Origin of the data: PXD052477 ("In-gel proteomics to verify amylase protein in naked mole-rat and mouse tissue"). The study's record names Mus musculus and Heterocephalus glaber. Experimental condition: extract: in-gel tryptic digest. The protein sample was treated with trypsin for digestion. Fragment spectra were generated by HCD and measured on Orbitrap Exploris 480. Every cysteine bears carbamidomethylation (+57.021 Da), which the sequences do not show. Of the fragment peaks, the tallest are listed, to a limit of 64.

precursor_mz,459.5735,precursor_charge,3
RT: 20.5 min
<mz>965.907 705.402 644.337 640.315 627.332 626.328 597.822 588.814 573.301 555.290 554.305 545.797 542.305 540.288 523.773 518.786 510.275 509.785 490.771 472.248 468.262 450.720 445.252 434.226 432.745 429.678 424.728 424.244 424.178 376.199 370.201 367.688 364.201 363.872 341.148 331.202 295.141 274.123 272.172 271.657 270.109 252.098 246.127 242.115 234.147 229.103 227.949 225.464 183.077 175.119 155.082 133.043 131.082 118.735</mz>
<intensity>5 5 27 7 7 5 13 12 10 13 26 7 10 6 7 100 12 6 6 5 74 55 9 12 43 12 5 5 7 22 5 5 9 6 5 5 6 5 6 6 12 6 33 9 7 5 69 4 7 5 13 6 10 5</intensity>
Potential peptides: {"[-17.0265]-QASATALGHERPR": "99%"}
Chemical formula: C57H93N21O19
Monoisotopic mass: 1375.6957 Da
Mass error: +2.2 ppm
Share of listed intensity explained: 51%
Bond coverage: 8 of 12
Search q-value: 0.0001
Neutral mass: 1375.699 Da
Fragment ions: 175.119 y1+ +R; 272.172 y2+ +P; 376.199 y6++; 432.745 y7++ +L; 468.262 y8++ +A; 518.786 y9++ +T; 554.305 y10++ +A; 597.822 y11++ +S; 183.077 b2+ +[-17.0265]-QA; 270.109 b3+ +S; 341.148 b4+ +A; 540.288 y4-NH3+; 367.688 y6-NH3++; 509.785 y9-H2O++; 510.275 y9-NH3++; 545.797 y10-NH3++; 588.814 y11-H2O++; 252.098 b3-H2O+; 424.178 b5-H2O+; 155.082 a2+; 242.115 a3+